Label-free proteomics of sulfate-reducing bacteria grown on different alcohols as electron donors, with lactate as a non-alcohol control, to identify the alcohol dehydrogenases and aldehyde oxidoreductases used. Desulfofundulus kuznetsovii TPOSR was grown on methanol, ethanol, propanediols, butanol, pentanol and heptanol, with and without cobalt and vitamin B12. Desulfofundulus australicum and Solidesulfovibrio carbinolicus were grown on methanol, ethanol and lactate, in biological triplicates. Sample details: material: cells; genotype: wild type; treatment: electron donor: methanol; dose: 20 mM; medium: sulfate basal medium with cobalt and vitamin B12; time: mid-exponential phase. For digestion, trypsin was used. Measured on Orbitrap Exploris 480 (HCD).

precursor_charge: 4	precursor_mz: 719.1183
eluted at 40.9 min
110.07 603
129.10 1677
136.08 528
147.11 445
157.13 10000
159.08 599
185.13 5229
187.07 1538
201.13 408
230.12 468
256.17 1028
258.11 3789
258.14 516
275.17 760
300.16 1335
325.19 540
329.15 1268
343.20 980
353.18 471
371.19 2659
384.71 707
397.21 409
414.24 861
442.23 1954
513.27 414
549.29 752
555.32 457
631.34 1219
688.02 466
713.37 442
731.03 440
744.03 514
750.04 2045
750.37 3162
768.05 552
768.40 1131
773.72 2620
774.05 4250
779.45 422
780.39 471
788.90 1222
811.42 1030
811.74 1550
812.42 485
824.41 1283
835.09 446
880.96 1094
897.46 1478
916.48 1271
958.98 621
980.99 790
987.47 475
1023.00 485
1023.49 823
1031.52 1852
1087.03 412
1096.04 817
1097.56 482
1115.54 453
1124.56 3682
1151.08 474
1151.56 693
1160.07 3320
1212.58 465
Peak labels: 110.07 is immonium H; 129.10 is y1-H2O; 147.11 is y1; 157.13 is a2; 159.08 is int. AD-CO; 185.13 is b2; 187.07 is int. AD; 201.13 is int. TV; 230.12 is int. EQ-CO; 256.17 is b3; 258.11 is int. EQ; 258.14 is y2-NH3; 275.17 is y2; 300.16 is int. IAD; 343.20 is a4; 353.18 is b4-H2O; 371.19 is b4; 384.71 is y7(2+); 414.24 is a5; 442.23 is b5; 549.29 is y10(2+); 555.32 is b6; 631.34 is y6; 688.02 is y19(3+); 731.03 is y20(3+); 750.04 is y21(3+); 750.37 is y21(3+) iso1; 768.40 is y7; 773.72 is y22(3+); 774.05 is y22(3+) iso1; 780.39 is y14-NH3(2+); 788.90 is y14(2+); 811.42 is y23(3+); 812.42 is b9; 824.41 is y15(2+); 835.09 is y24(3+); 880.96 is y16(2+); 897.46 is y8; 916.48 is y17(2+); 980.99 is y18(2+); 1023.00 is y19-NH3(2+); 1023.49 is y19-NH3(2+) iso1; 1031.52 is y19(2+); 1087.03 is y20-H2O(2+); 1096.04 is y20(2+); 1097.56 is y10; 1115.54 is y21-H2O(2+); 1124.56 is y21(2+); 1151.08 is y22-H2O(2+); 1151.56 is y22-NH3(2+); 1160.07 is y22(2+); 1212.58 is y11
Suggested sequence: AIADALAGETEALAHQVDTVEHGAVEQK (very high)
Modified residues: none
Calculated mass: 2872.4203 Da
Bonds covered: 20 of 27
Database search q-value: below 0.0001
Order taken from the database: A1-I2, H15-V17, T19-V20, G23-E26